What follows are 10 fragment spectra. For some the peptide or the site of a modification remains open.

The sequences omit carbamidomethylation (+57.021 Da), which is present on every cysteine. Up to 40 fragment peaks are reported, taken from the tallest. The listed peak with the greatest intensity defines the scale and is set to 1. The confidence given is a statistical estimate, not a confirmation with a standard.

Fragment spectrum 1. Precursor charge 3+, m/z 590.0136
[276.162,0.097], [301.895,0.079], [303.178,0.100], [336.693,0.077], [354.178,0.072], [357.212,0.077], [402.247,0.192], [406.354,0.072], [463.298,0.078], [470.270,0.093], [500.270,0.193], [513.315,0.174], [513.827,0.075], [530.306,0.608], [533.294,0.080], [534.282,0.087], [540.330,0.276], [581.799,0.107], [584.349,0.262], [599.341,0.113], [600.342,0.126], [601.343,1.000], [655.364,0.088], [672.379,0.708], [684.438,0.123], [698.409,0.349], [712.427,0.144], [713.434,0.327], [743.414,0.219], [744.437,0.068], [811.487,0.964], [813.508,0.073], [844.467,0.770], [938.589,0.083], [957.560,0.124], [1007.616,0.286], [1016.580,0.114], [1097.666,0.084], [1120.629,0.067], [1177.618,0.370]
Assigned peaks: 402.247 is y4; 530.306 is y5; 601.343 is y6; 672.379 is y7; 336.693 is y7²⁺; 743.414 is y8; 844.467 is y9; 957.560 is y10; 500.270 is b4; 599.341 is b5; 712.427 is b6; 811.487 is b7; 513.315 is b9²⁺; 584.349 is b11²⁺; 655.364 is y7-NH3; 470.270 is y10-H2O²⁺; 1007.616 is b9-H2O; 540.330 is b10-NH3²⁺; 357.212 is internal LTAA
Match: LDGK[hydroxyisobutyryl]VIVLTAAAQGIGR
Reliability: 80%

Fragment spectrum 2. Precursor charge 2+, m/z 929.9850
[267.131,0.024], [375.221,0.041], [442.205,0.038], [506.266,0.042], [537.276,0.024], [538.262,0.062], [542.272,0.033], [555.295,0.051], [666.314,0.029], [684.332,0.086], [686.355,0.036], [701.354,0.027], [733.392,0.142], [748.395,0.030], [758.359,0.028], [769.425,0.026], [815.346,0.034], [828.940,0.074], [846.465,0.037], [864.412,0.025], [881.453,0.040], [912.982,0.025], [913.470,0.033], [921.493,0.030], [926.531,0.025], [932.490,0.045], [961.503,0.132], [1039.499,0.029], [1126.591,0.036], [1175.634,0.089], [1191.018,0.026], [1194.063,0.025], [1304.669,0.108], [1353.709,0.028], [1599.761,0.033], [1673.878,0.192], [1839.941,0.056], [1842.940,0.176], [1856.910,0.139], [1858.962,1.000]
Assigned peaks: 375.221 is y3; 506.266 is y4; 733.392 is y6; 846.465 is y7; 961.503 is y8; 1175.634 is y9; 1304.669 is y10; 1673.878 is y13; 442.205 is b4; 555.295 is b5; 684.332 is b6; 1126.591 is b9; 1353.709 is b11; 1599.761 is b13; 828.940 is y13-NH3²⁺; 537.276 is b5-H2O; 538.262 is b5-NH3; 666.314 is b6-H2O; 881.453 is b7-NH3; 1858.962 is p
Match: ANQQLEK[hydroxyisobutyryl]DLNLMDIK
Reliability: 90%
Formula: C79H135N21O28S; Residues the ladder does not order: A1-N2, N10-L11, I14-K15

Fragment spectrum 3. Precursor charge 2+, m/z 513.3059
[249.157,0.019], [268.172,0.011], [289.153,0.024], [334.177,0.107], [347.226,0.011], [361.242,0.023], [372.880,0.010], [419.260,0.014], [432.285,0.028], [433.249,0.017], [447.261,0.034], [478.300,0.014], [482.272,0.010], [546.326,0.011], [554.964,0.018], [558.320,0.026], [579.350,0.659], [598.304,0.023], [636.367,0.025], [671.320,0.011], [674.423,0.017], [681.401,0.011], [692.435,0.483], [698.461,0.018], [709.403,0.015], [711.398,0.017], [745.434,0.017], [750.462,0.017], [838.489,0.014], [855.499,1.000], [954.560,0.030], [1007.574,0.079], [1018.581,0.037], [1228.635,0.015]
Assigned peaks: 361.242 is y2; 432.285 is y3; 579.350 is y4; 692.435 is y5; 855.499 is y6; 954.560 is y7; 334.177 is b3; 447.261 is b4; 546.326 is internal IFAK[hydroxyisobutyryl]
Match: AVYIFAK[hydroxyisobutyryl]K
Reliability: 80%
Also possible: AVYIFAKK[hydroxyisobutyryl] (prob. 10%)
Too few site-determining ions to place the modification firmly.

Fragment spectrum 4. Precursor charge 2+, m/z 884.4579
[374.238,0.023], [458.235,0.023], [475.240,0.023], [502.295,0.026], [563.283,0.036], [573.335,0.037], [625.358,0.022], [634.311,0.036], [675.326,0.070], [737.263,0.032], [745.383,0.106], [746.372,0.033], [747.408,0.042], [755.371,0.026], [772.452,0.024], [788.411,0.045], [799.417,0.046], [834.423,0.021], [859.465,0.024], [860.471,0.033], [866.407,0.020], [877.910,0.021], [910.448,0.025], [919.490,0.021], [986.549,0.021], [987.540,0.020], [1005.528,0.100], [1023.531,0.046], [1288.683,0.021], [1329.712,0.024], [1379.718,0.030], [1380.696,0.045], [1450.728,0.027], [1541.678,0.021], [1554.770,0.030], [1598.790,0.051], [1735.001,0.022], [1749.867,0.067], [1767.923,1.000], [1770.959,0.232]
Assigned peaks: 374.238 is y3; 502.295 is y4; 573.335 is y5; 745.383 is y7; 1005.528 is y9; 1379.718 is y11; 1450.728 is y12; 799.417 is y13²⁺; 910.448 is b7; 1023.531 is b8; 987.540 is y9-H2O
Match: VAFACK[hydroxyisobutyryl]FLGDAQLNK
Reliability: 90%
Formula: C80H126N20O23S; Residues the ladder does not order: V1-A2, C5-K6, G9-D10, L13-K15

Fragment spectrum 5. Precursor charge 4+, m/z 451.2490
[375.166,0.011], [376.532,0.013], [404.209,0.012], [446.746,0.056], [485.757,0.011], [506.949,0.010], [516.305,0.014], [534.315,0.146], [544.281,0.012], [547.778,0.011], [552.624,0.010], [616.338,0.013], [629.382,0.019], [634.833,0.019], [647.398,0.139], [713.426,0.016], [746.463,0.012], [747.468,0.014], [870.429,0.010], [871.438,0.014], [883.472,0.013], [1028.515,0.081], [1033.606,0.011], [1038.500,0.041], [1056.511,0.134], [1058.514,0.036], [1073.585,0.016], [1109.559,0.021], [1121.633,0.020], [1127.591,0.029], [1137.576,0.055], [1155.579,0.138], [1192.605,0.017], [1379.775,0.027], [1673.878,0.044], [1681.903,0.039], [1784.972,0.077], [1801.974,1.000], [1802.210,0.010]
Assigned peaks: 534.315 is y4; 647.398 is y5; 746.463 is y6; 1033.606 is y8; 870.429 is b7; 1056.511 is b8; 1155.579 is b9; 634.833 is b10²⁺; 552.624 is b13³⁺; 404.209 is y3-NH3; 516.305 is y4-H2O; 1038.500 is b8-H2O; 1137.576 is b9-H2O; 1028.515 is a8; 446.746 is p-H2O⁴⁺; 1801.974 is p; 375.166 is internal STW
Match: HK[hydroxyisobutyryl]DSKSTWVILHHK
Reliability: 45%
Also possible: HKDSK[hydroxyisobutyryl]STWVILHHK (prob. 40%)
Too few site-determining ions to place the modification firmly.

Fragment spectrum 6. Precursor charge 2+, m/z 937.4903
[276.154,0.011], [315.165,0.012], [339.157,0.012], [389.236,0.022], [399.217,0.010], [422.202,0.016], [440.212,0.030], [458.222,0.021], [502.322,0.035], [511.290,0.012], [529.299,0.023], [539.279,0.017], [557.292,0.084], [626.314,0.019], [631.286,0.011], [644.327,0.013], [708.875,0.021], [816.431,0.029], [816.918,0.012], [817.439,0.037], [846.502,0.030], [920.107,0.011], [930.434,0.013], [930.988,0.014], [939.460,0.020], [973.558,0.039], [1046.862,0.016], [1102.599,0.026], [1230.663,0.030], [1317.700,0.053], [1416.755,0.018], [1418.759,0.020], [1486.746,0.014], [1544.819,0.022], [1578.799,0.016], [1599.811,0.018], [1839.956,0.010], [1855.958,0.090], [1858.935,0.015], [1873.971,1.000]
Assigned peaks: 276.154 is y2; 389.236 is y3; 502.322 is y4; 973.558 is y7; 1102.599 is y8; 1230.663 is y9; 1317.700 is y10; 1416.755 is y11; 708.875 is y11²⁺; 1544.819 is y12; 816.431 is y13²⁺; 458.222 is b4; 557.292 is b5; 644.327 is b6; 440.212 is b4-H2O; 539.279 is b5-H2O; 626.314 is b6-H2O; 529.299 is a5; 1873.971 is p; 315.165 is internal SQV
Match: ELSQVSQEQK[hydroxyisobutyryl]ELLEK
Reliability: 85%
Formula: C80H136N20O31; Residues the ladder does not order: E1-L2, Q9-E11, E14-K15

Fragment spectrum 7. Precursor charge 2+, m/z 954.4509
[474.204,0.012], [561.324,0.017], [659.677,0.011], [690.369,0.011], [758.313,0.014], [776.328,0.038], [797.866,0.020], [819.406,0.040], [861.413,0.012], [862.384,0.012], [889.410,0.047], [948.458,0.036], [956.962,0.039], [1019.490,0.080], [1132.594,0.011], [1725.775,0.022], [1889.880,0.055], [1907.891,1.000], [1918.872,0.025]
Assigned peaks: 561.324 is y4; 690.369 is y5; 819.406 is y6; 948.458 is y7; 1019.490 is y8; 1132.594 is y9; 797.866 is y13²⁺; 862.384 is y14²⁺; 474.204 is b4; 776.328 is b7; 889.410 is b8; 758.313 is b7-H2O; 861.413 is a8; 1907.891 is p
Match: IAECSSQLAEEEEK[hydroxyisobutyryl]AK
Reliability: 80%

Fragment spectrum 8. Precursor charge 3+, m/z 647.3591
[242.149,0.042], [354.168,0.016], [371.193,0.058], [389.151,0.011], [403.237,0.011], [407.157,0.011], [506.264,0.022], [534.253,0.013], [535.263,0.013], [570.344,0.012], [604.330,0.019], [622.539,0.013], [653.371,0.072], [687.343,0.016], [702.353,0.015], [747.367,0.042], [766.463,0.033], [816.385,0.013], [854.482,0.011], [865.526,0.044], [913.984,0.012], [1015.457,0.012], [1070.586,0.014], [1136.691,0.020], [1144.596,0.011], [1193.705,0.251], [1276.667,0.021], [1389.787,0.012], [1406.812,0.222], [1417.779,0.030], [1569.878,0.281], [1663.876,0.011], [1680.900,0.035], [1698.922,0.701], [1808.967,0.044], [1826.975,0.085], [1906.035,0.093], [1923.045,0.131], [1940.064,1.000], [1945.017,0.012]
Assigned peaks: 403.237 is y3; 653.371 is y5; 766.463 is y6; 865.526 is y7; 1136.691 is y9; 1193.705 is y10; 1406.812 is y12; 1569.878 is y13; 1698.922 is y14; 1826.975 is y15; 913.984 is y15²⁺; 242.149 is b2; 371.193 is b3; 534.253 is b4; 747.367 is b6; 1389.787 is y12-NH3; 1680.900 is y14-H2O; 1808.967 is y15-H2O; 354.168 is b3-NH3; 506.264 is a4; 1940.064 is p; 407.157 is internal EYN
Match: LQEYNVGGK[hydroxyisobutyryl]VIHLVER
Reliability: 90%
Formula: C87H142N24O26; Residues the ladder does not order: N5-V6, G8-K9, H12-L13, V14-R16

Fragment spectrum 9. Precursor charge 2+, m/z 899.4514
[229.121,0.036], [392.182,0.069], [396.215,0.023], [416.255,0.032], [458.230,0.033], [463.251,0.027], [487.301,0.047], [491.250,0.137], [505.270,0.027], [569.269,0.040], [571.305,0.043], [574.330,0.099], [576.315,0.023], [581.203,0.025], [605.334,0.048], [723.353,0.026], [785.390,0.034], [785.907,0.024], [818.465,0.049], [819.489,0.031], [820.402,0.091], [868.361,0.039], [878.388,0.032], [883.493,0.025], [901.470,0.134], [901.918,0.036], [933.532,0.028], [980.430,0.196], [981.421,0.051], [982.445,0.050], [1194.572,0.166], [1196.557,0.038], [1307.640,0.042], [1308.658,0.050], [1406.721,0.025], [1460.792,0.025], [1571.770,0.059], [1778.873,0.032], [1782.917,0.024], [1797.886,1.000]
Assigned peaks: 416.255 is y3; 487.301 is y4; 574.330 is y5; 820.402 is y7; 980.430 is y8; 1194.572 is y9; 1307.640 is y10; 1406.721 is y11; 785.390 is y12²⁺; 229.121 is b2; 392.182 is b3; 491.250 is b4; 818.465 is b6; 1797.886 is p; 505.270 is internal EYVI
Match: VEYVIK[hydroxyisobutyryl]CDMSALQR
Reliability: 90%
Formula: C77H128N20O25S2; Residues the ladder does not order: V1-E2, D8-M9, L12-R14

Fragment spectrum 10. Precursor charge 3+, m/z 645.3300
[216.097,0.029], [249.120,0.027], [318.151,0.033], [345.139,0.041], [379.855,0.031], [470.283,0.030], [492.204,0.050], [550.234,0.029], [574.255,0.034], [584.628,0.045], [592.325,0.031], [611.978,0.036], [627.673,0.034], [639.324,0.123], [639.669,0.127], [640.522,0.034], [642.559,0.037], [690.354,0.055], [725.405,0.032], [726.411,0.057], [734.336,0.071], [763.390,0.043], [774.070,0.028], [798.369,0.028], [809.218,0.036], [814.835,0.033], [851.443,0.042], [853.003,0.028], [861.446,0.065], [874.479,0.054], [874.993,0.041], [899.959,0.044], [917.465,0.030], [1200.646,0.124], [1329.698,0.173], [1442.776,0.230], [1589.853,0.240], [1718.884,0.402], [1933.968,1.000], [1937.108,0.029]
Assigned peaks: 725.405 is y6; 1200.646 is y9; 1329.698 is y10; 1442.776 is y11; 1589.853 is y12; 1718.884 is y13; 216.097 is b2; 345.139 is b3; 492.204 is b4; 734.336 is b6; 851.443 is y13-NH3²⁺; 639.324 is p-H2O³⁺; 1933.968 is p
Match: TNEFLENFK[hydroxyisobutyryl]NSVHLR
Reliability: 40%

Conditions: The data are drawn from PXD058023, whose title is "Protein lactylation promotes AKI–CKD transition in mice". Origin (species): Mus musculus. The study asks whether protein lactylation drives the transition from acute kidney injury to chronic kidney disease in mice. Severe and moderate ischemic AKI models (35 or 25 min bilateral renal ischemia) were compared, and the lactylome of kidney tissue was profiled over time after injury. The proteins underwent trypsin digestion. Instrument used: timsTOF Pro. The software merged each recognised isotope cluster into one peak at charge 1.